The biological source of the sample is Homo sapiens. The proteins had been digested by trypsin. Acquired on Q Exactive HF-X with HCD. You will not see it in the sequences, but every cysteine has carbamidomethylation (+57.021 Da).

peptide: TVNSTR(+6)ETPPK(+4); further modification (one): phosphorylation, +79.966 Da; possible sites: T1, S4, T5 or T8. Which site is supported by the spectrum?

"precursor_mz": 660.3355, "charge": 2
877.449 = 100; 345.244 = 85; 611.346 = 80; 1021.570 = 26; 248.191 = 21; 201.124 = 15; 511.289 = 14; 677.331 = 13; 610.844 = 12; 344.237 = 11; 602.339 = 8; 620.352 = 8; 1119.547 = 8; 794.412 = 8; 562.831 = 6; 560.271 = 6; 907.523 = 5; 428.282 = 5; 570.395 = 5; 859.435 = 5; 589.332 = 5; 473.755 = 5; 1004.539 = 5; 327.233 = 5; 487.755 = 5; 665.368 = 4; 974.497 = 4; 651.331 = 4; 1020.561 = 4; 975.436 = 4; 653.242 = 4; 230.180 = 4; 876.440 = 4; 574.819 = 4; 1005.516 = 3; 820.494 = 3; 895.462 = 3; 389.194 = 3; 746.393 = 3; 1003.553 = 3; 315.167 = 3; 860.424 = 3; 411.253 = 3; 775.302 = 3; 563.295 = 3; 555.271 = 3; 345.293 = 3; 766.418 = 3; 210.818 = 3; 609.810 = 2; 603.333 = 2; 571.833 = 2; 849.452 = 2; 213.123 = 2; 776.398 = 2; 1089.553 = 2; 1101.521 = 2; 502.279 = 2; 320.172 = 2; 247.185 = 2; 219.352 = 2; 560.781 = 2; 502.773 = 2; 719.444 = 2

Localization to T8 is in line with b6 at 665.368 and b7 at 794.412; localization to T5 is not. Modification at T8 explains b6 at 665.368 and b7 at 794.412; modification at S4 does not. Ion(s) b2 at 201.124, b7 at 794.412 and y9 at 1119.547: match for T8, no match for T1. The site turns out to be T8: TVNSTR(+6)ET(ph)PPK(+4).

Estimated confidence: very high, 99%
Fragment matches:
248.191	y2
345.244	y3
1119.547	y9
560.271	y9++
609.810	y10++
201.124	b2
315.167	b3
665.368	b6
794.412	b7
975.436	b8
230.180	y2-H2O
327.233	y3-H2O
428.282	y4-H3PO4
719.444	y6-H3PO4
820.494	y7-H3PO4
907.523	y8-H3PO4
1021.570	y9-H3PO4
511.289	y9-H3PO4++
776.398	b7-H2O
389.194	b7-NH3++
877.449	b8-H3PO4
974.497	b9-H3PO4
487.755	b9-H3PO4++
766.418	a7
611.346	precursor-H3PO4++
651.331	precursor-H2O++